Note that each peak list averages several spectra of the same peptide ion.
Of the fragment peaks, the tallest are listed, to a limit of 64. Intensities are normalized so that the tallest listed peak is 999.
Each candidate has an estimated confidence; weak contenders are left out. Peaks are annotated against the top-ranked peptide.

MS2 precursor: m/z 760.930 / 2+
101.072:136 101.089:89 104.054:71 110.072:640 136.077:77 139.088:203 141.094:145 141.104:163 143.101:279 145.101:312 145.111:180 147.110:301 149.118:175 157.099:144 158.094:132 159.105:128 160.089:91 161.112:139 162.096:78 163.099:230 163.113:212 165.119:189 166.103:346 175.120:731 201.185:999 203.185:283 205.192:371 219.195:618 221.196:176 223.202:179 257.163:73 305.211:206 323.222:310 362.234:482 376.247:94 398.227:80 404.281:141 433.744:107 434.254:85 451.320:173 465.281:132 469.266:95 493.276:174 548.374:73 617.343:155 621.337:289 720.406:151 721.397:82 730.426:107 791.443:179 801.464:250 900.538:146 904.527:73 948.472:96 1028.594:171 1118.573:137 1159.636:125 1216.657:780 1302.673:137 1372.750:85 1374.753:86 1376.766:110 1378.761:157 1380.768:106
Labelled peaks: 175.120 [y1]; 617.343 [y6]; 730.426 [y7]; 801.464 [y8]; 900.538 [y9]; 1028.594 [y10]; 1159.636 [y11]; 362.234 [b1]; 493.276 [b2]; 621.337 [b3]; 720.406 [b4]; 791.443 [b5]; 904.527 [b6]; 158.094 [y1-NH3]; 257.163 [y2-NH3]; 465.281 [a2]; 101.072 [Imm-Q]; 104.054 [Imm-M]; 305.211 [whole tag]; 721.397 [b4 iso1]
Possible peptides:
* [+304.2054]-GMQVALGTNAVR	near certain
Mods: an iTRAQ 8-plex tag on the N-terminus | Elemental formula: C57[13C]7H113N20[15N]O19S | Monoisotopic mass: 1519.8448 Da

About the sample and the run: Sampled organism(s): Escherichia coli. Fragmented using HCD.